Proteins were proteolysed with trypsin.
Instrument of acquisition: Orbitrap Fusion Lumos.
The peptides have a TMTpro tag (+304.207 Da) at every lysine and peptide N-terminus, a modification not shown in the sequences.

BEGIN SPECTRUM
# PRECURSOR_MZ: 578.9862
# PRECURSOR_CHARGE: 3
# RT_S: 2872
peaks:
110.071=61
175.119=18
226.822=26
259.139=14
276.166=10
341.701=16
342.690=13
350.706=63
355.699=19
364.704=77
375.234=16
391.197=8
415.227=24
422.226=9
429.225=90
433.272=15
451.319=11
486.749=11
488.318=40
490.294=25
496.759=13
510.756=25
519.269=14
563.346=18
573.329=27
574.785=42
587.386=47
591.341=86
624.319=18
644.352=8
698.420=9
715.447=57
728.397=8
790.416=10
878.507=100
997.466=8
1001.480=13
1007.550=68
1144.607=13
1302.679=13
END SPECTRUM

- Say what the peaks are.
  - Imm-H, 110.071
- y_1, 175.119
- y_2-NH3, 259.139
- y_2, 276.166
- b_4-H2O^2, 355.699
- b_4^2, 364.704
- y_3, 375.234
- internal-YQV, 391.197
- b_5^2, 429.225
- b_1, 433.272
- y_4, 488.318
- b_2, 490.294
- b_6^2, 510.756
- a_3, 563.346
- b_3-H2O, 573.329
- b_7^2, 574.785
- y_5, 587.386
- b_3, 591.341
- b_8^2, 624.319
- y_6-NH3, 698.420
- y_6, 715.447
- b_4, 728.397
- y_7, 878.507
- y_8, 1007.550
- y_9, 1144.607
- y_11, 1302.679

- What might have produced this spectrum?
  QGTHEYQVLVTR (prob. 99%)